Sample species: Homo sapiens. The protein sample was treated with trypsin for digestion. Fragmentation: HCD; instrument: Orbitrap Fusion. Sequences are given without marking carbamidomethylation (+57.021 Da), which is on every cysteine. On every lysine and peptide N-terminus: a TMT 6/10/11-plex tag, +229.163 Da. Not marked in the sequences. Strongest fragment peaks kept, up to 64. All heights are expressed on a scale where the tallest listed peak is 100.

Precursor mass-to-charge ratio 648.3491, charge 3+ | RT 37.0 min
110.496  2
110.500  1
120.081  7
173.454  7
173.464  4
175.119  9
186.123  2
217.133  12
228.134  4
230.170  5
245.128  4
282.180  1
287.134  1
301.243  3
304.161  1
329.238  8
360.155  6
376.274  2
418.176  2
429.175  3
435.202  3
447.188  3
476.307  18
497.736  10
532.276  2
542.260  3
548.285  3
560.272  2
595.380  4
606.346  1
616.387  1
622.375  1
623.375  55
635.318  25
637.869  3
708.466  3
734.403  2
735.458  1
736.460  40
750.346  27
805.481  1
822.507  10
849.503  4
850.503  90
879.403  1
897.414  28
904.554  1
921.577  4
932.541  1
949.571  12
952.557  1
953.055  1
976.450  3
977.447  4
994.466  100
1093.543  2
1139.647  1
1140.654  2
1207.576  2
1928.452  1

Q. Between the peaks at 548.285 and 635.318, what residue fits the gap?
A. The two peaks differ by 87.033; this matches serine (S), residue mass 87.032.

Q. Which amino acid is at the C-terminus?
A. R (arginine).

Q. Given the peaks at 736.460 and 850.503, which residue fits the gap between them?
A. Gap of 114.043 observed, consistent with residue mass 114.043 for asparagine (N).

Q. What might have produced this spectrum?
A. VFFLNVPFDSIMER
ID confidence: confident, 99%
Next best: nothing close

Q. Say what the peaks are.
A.
m/z 120.081: imm. F
m/z 175.119: y_1
m/z 217.133: internal-PF-28
m/z 228.134: internal-LN
m/z 230.170: whole tag
m/z 245.128: internal-PF
m/z 287.134: y_2-17
m/z 301.243: a_1
m/z 304.161: y_2
m/z 329.238: b_1
m/z 360.155: internal-PFD
m/z 418.176: y_3-17
m/z 435.202: y_3
m/z 447.188: internal-PFDS
m/z 476.307: b_2
m/z 497.736: y_8^2+
m/z 548.285: y_4
m/z 560.272: internal-PFDSI
m/z 595.380: a_3
m/z 623.375: b_3
m/z 635.318: y_5
m/z 708.466: a_4
m/z 736.460: b_4
m/z 750.346: y_6
m/z 822.507: a_5
m/z 850.503: b_5
m/z 879.403: y_7-18
m/z 897.414: y_7
m/z 921.577: a_6
m/z 932.541: b_6-17
m/z 949.571: b_6
m/z 976.450: y_8-18
m/z 977.447: y_8-17
m/z 994.466: y_8
m/z 1093.543: y_9
m/z 1207.576: y_10

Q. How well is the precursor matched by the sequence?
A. Calculated m/z: 648.3481; error: +1.5 ppm.